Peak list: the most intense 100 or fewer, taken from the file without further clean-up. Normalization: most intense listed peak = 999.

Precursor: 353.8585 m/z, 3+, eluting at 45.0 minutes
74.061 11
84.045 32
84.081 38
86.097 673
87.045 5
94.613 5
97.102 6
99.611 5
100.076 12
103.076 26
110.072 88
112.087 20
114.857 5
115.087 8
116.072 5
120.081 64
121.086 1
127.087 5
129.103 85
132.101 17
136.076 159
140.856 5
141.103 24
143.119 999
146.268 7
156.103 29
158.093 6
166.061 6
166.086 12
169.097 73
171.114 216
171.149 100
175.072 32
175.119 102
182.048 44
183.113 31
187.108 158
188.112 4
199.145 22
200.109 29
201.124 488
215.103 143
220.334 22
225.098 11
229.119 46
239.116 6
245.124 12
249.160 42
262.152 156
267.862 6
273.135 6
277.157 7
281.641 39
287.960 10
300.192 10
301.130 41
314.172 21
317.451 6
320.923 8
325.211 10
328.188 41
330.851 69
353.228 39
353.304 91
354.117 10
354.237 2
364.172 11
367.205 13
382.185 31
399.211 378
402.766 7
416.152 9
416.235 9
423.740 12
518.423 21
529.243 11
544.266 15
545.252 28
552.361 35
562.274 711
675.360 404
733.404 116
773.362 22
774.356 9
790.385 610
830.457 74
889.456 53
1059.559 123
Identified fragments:
ion	m/z
a2	143.12
y4	562.27
immonium L/I	86.10
y6	790.39
int DI-28	201.12
y5	675.36
y3	399.21
b2	171.11
immonium Y	136.08
int VD-28	187.11
y2	262.15
int VD	215.10
prec	1059.56
y1	175.12
int VV-28	171.15
immonium H	110.07
y7	889.46
int DI	229.12
int IY-28	249.16
int YH	301.13
int VDI	328.19
y4^2	281.64
y3-17	382.19
y3^2	200.11
y4-17	545.25
y6-17	773.36
int VV	199.15
int VVD	314.17
immonium R-17	112.09
y4-18	544.27
y2-17	245.12
int HS	225.10
int DIYH	529.24
int IY	277.16
y1-17	158.09
int YH-28	273.14
int VD-28 M+1	188.11
Candidate sequences: {"AVVDIYHSR": "99%"}
Modified residues: none
Molecular formula: C47H74N14O14
Monoisotopic mass: 1058.5509 Da
Protein's organism: Homo sapiens
Precursor neutral mass: 1058.554 Da
Stretches of unproven order: A1-V2

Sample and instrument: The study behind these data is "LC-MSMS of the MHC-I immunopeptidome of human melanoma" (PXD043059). Species of origin: Homo sapiens. The peptides went into the measurement without being digested by a protease. Run on orbitrap.